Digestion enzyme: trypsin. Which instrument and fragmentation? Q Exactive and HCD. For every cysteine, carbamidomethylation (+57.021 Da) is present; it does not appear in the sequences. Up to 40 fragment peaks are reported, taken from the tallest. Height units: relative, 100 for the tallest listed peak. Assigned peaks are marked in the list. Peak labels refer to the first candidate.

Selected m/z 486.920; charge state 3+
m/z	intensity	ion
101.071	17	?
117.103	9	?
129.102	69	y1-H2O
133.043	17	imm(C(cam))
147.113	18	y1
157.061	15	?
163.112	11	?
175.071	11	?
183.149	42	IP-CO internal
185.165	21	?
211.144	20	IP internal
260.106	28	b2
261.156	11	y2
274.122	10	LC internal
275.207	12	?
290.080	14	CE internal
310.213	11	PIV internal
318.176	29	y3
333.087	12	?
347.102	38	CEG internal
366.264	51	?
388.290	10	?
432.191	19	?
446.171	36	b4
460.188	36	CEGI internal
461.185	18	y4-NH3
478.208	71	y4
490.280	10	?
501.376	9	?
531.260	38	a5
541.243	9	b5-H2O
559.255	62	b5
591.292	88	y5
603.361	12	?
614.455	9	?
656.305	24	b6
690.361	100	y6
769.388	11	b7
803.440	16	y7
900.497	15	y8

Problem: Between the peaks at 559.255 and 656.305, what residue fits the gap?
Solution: The gap is 97.050, which matches proline (P), residue mass 97.053.

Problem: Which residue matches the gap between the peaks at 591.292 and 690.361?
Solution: The spacing of 99.069 matches valine (V), whose residue mass is 99.068.

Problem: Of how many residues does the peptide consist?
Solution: Residues: 13.

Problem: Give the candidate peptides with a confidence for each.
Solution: VCEGIPIVLCGNK
Reliability: firm

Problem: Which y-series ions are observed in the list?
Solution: y1, y2, y3, y4, y5, y6, y7 and y8.

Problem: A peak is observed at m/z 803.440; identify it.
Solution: m/z 803.440: y7, the last 7 residues (IVLCGNK), charge 1+.